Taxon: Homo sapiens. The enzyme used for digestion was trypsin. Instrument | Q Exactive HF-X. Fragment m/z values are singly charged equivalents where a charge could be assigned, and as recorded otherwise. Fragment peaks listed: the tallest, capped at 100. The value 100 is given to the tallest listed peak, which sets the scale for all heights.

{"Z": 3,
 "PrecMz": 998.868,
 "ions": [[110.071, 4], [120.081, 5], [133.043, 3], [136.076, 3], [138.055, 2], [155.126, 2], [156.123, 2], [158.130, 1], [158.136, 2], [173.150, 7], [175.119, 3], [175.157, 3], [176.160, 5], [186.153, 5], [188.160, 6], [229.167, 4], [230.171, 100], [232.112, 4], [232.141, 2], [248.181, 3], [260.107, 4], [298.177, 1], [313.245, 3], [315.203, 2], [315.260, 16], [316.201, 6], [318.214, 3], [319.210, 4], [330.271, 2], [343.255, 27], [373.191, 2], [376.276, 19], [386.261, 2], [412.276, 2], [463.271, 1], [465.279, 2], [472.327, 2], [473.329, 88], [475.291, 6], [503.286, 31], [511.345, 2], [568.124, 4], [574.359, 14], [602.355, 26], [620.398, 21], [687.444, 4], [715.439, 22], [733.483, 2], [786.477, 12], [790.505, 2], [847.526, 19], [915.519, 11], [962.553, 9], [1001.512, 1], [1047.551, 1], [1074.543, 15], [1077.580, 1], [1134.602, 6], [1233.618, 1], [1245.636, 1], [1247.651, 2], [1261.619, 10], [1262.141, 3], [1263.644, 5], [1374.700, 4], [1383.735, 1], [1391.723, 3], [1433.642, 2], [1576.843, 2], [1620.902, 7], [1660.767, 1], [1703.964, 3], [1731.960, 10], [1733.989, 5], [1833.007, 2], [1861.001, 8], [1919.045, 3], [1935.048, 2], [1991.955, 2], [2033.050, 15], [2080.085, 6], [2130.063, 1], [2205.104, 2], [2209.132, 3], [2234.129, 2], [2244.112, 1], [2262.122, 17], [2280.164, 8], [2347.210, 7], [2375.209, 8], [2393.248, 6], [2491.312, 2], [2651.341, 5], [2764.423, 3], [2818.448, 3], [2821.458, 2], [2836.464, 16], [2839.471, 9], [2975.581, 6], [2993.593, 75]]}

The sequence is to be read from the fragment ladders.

Precursor record: m/z 998.868 | charge 3+ | neutral mass 2993.582 Da.

Start at 19.018 (water plus a proton) and follow the y series from the C-terminus:
y1 376.276: +357.258 = K(+229.16)
y2 473.329: +97.053 = P
y3 620.398: +147.069 = F
y4 733.483: +113.085 = L/I
y5 790.505: +57.022 = G
y6 847.526: +57.021 = G
y7 962.553: +115.027 = D
y8 1077.580: +115.027 = D
y9 1134.602: +57.022 = G
y10 1263.644: +129.042 = E
y11 1620.902: +357.258 = K(+229.16)
y12 1733.989: +113.087 = L/I
y? 2080.085: +346.096 = a gap that could be C(+57.02) + W
y? 2209.132: +129.047 = E
y? 2280.164: +71.032 = A
y? 2393.248: +113.084 = L/I
Beyond the last y ion, up to the whole peptide (MH+): 601.34 = possibly W + W, after taking off the terminal +229.16

b ladder, read from the N-terminal end, beginning with a proton (1.007):
b1 343.255: +342.248 = L/I with the terminal +229.16
b2 503.286: +160.031 = C(+57.02)
b3 602.355: +99.069 = V
b4 715.439: +113.084 = L/I
b5 786.477: +71.038 = A
b6 915.519: +129.042 = E
b? 1261.619: +346.100 = a gap that could be C(+57.02) + W
b? 1374.700: +113.081 = L/I
b? 1731.960: +357.260 = K(+229.16)
b? 1861.001: +129.041 = E
b? 2033.050: +172.049 = a gap that could be D + G
b? 2205.104: +172.054 = a gap that could be D + G
b? 2262.122: +57.018 = G
b? 2375.209: +113.087 = L/I
Interval from the last b ion to the full peptide (MH+ less H2O): 601.37 = a gap (residues unknown)

Partial sequence: [+229.1629]-LC[+57.0215]VLAE[346.100 Da]LK[+229.1629]EGDDGGLFPK[+229.1629]. Mass does not tell L from I, so L stands for either.

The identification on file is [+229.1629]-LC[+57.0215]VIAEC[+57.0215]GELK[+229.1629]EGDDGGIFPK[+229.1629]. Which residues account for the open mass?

346.100 = C[+57.0215]GE (calculated 346.095)
Peptide mass: 2993.581 Da (calculated).

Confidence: 0.99
Peak annotations: y1 +K[+229.1629] = 376.276; y2 +P = 473.329; y3 +F = 620.398; y4 +I = 733.483; y5 +G = 790.505; y6 +G = 847.526; y7 +D = 962.553; y8 +D = 1077.580; y9 +G = 1134.602; y10 +E = 1263.644; y11 +K[+229.1629] = 1620.902; y12 +L = 1733.989; y15 +C[+57.0215]GE = 2080.085; y16 +E = 2209.132; y17 +A = 2280.164; y18 +I = 2393.248; b1 +[+229.1629]-L = 343.255; b2 +C[+57.0215] = 503.286; b3 +V = 602.355; b4 +I = 715.439; b5 +A = 786.477; b6 +E = 915.519; b9 +C[+57.0215]GE = 1261.619; b10 +L = 1374.700; b11 +K[+229.1629] = 1731.960; b12 +E = 1861.001; b14 +GD = 2033.050; b15++ +D = 1074.543; b16 +G = 2205.104; b17 +G = 2262.122; b18 +I = 2375.209; y10-H2O = 1245.636; b15-H2O = 2130.063; b17-H2O = 2244.112; a1 = 315.260; a2 = 475.291; a3 = 574.359; a4 = 687.444; a9 = 1233.618; a11 = 1703.964; a12 = 1833.007; a17 = 2234.129; a18 = 2347.210; internal C[+57.0215]V-CO = 232.112; internal C[+57.0215]V = 260.107; internal C[+57.0215]VI = 373.191; imm. F = 120.081; imm. C(cam) = 133.043; whole tag = 230.171